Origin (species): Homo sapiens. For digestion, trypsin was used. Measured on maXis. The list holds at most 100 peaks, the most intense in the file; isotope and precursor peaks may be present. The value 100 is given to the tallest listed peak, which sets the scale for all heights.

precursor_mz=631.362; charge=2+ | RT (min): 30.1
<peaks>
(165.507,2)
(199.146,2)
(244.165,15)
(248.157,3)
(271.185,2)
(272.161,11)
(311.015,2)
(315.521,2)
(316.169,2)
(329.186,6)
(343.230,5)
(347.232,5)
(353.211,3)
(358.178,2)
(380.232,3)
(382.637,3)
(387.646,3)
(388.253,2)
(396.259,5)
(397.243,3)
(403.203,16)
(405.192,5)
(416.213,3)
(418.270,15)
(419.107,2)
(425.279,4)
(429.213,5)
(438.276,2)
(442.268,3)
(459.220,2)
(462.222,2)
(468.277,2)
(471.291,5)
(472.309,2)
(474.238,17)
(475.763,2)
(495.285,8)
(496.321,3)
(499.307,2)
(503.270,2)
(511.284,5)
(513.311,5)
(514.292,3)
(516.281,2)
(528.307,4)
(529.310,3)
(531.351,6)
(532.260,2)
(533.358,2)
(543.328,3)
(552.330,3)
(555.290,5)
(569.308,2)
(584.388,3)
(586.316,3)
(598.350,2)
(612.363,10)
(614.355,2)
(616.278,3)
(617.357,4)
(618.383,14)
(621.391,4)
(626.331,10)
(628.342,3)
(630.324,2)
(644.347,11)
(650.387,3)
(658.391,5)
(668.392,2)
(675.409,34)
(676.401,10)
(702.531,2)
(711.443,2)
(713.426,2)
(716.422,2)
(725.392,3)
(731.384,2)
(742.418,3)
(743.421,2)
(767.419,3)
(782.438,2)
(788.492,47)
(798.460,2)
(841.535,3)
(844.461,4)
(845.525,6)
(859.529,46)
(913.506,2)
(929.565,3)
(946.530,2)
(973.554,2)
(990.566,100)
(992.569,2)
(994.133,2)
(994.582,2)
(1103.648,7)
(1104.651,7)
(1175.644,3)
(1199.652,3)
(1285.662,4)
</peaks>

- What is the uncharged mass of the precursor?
  The expression (m/z − 1.00728) × 2 evaluates to 1260.709 Da.

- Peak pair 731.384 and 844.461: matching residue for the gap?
  Difference 113.077, in line with leucine or isoleucine (L/I) (residue mass 113.084).

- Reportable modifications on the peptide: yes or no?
  Yes. What should be reported: carbamidomethylation on the N-terminus.

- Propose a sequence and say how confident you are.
  [+57.0215]-TLMALGSLAVTK
Conf.: 90%
Other candidates: none found

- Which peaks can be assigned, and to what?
  248.157 [y2], 347.232 [y3], 418.270 [y4], 531.351 [y5], 618.383 [y6], 675.409 [y7], 788.492 [y8], 859.529 [y9], 990.566 [y10], 1103.648 [y11], 552.330 [y11²⁺], 272.161 [b2], 403.203 [b3], 474.238 [b4], 644.347 [b6], 731.384 [b7], 844.461 [b8], 973.554 [y10-NH3], 543.328 [y11-H2O²⁺], 569.308 [b5-H2O], 626.331 [b6-H2O], 244.165 [a2], 316.169 [internal LMA], 1104.651 [y11 13C]

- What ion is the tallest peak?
  The ion y10 gives the peak at m/z 990.566; it corresponds to the last 10 residues (MALGSLAVTK), charge 1+.

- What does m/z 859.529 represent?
  The peak at m/z 859.529 comes from y9, that is, the last 9 residues (ALGSLAVTK), charge 1+.

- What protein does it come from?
  Transgelin (TAGLN, Q01995), residues 129 to 140.